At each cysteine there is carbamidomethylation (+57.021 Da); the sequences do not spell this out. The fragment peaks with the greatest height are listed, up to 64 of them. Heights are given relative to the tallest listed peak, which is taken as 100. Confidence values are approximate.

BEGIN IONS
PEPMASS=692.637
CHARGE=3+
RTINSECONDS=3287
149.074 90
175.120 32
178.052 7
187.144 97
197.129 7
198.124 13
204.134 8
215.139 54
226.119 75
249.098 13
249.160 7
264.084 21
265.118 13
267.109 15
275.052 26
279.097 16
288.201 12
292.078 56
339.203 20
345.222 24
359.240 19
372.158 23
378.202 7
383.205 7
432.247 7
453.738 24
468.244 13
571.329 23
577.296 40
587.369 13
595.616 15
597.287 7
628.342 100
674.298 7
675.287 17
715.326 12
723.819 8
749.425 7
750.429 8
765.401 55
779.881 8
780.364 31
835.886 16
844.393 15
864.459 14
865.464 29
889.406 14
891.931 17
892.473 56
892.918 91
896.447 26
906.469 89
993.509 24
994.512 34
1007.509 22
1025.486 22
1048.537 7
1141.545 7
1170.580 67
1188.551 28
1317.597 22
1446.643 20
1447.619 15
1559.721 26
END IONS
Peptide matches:
1. MCPQLQ(+0.98)Q(+0.98)YEMHGPEGLR	firm, 99%
Modified residues: deamidation on Q6 and deamidation on Q7
Intensity explained: 40%
Taxon: Homo sapiens
Precursor neutral mass: 2074.889 Da
Order not shown by the fragments: M1-C2, P13-E14
Matched peaks: {"y1": 175.120, "y2": 288.201, "y3": 345.222, "y5": 571.329, "y6": 628.342, "y7": 765.401, "y7^2": 383.205, "y8": 896.447, "y9": 1025.486, "y10": 1188.551, "y11": 1317.597, "y12": 1446.643, "y12^2": 723.819, "y13": 1559.721, "y13^2": 780.364, "y14^2": 844.393, "y15^2": 892.918, "y15^3": 595.616, "b2": 292.078, "y14-NH3^2": 835.886, "a2": 264.084, "int. PQL": 339.203, "int. PQLQ(+0.98)": 468.244, "int. PQLQ(+0.98)Q(+0.98)": 597.287}

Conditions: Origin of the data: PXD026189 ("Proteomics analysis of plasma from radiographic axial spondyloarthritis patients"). Species sampled: Homo sapiens. Sample details: material: depleted plasma; treatment: adalimumab; clinical group: axial spondyloarthritis, responder. Proteins were subjected to digestion with trypsin. For these measurements the instrument was Q Exactive HF.